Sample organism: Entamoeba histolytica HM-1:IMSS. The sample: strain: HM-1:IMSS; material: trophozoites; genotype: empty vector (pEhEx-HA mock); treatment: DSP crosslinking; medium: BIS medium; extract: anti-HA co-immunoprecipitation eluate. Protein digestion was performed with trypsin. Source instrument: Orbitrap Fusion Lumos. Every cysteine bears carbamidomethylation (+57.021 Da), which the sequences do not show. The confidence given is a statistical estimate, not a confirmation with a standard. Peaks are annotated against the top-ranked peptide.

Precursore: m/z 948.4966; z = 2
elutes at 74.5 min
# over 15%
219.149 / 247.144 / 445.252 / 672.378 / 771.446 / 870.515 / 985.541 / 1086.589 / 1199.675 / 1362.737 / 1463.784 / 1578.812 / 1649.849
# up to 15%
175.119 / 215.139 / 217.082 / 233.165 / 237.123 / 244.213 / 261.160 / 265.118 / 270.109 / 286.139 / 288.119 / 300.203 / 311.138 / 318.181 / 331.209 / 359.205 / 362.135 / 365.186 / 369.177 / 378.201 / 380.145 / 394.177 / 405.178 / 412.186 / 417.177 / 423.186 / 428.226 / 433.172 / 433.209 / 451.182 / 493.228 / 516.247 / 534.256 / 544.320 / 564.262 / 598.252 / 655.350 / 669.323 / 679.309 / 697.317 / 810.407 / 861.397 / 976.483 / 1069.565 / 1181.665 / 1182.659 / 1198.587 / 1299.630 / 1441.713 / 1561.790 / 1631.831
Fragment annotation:
175.119: y1
215.139: int(LT)
217.082: int(DT)
219.149: a2
237.123: int(TY-CO)
247.144: b2
265.118: int(TY)
270.109: int(ADT-H2O)
286.139: int(VAD)
288.119: int(ADT)
318.181: b3
331.209: y3
362.135: int(DTY-H2O)
378.201: int(TYL)
380.145: int(DTY)
428.226: y4-NH3
433.209: b4
445.252: y4
451.182: int(ADTY)
493.228: int(DTYL)
516.247: b5-H2O
534.256: b5
544.320: y5
655.350: y6-NH3
669.323: a6
672.378: y6
679.309: b6-H2O
697.317: b6
771.446: y7
810.407: b7
870.515: y8
985.541: y9
1069.565: y10-NH3
1086.589: y10
1181.665: y11-H2O
1182.659: y11-H2O M+1
1199.675: y11
1362.737: y12
1463.784: y13
1561.790: y14-NH3
1578.812: y14
1631.831: y15-H2O
1649.849: y15
Peptide call: FVADTYLTDVVQVNGVR (0.99)
Calculated monoisotopic mass: 1894.9789 Da; Precursor error: -0.1 ppm; Share of listed intensity explained: 90%; Bonds covered: 14 of 16; Protein's organism: Entamoeba histolytica; Precursor neutral mass: 1894.979 Da; Order taken from the database: F1-V2, G15-V16